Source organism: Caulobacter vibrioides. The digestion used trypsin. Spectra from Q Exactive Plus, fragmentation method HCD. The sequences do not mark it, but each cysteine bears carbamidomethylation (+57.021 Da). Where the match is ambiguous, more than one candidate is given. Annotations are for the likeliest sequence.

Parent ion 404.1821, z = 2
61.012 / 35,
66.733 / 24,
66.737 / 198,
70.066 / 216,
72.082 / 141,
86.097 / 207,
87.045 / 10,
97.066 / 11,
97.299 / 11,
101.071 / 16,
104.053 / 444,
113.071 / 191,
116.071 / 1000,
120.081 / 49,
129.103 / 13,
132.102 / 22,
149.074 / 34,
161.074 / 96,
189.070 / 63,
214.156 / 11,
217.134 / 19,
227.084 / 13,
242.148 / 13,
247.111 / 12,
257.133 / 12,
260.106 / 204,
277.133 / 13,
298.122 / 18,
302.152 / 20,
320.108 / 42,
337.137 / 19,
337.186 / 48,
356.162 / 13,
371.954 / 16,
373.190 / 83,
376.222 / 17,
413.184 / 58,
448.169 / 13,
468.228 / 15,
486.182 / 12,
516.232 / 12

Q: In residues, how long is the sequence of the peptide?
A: 7 amino acid residues.

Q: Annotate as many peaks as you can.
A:
- y1, 116.071
- M immonium, 104.053
- P immonium, 70.066
- L/I immonium, 86.097
- MQ internal, 260.106
- a2, 161.074
- MQL internal, 373.190
- b2, 189.070
- b3, 320.108
- Q immonium, 101.071
- QL internal, 242.148
- b4, 448.169
- y2, 247.111
- QL-CO internal, 214.156

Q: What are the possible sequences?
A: GMMQLMP
Estimated confidence: 0.95

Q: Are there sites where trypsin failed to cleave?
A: No site was missed.

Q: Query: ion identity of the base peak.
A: The ion observed at m/z 116.071 is y1. It represents the last residue (P), charge 1+.

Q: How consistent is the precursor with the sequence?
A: Error +0.9 ppm vs. calculated m/z 404.1817.